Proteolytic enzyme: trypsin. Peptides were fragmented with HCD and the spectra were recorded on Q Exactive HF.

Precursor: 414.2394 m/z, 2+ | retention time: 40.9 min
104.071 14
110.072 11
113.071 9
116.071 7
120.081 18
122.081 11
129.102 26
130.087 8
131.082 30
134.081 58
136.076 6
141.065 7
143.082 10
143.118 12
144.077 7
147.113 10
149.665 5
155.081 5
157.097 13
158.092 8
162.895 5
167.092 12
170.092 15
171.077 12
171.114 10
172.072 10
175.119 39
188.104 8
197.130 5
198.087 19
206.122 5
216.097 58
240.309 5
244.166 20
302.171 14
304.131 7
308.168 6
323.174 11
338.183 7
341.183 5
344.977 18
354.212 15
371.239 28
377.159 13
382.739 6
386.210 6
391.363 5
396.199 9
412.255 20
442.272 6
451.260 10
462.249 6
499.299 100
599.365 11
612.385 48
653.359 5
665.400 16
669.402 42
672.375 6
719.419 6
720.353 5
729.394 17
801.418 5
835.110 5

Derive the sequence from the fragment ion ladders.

Charge 2+ and m/z 414.2394 put the neutral mass of the precursor at 826.464 Da.

We read the y series from the C-terminus, starting from water plus a proton (19.018):
y1 175.119: +156.101 = R
y3 371.239: +196.120 = a mass that would fit P + V
y4 442.272: +71.033 = A
y5 499.299: +57.027 = G
y6 612.385: +113.086 = L/I
y7 669.402: +57.017 = G
Last y -> MH+ (whole peptide): 158.07 = T with the terminal +57.02

b-ion series, N-terminus onward, starting at 1.007 (a proton):
b2 216.097: +215.090 = a mass that would fit N + T, or Q + S
b ion 653.359: +437.262 = residues left unassigned
From the last b ion to the whole peptide (MH+ - H2O): 156.10 = R

Together the steps give [Carbamidomethyl]-TGLGA{196.120}R, with each open stretch written as its mass. Each L may be isoleucine.

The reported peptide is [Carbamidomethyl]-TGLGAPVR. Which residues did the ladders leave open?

The gap of 196.120 is PV, calculated 196.121.
Calculated mass 826.466 Da; observed 826.464 Da.

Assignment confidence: fairly high, 90%
Assigned peaks:
a1: 131.082
int(GL-CO): 143.118
y1-NH3: 158.092
int(GL): 171.114
y1: 175.119
a2: 188.104
int(PV): 197.130
b2-H2O: 198.087
b2: 216.097
y3-NH3: 354.212
y3: 371.239
y4: 442.272
y5: 499.299
y6: 612.385
b7: 653.359
y7: 669.402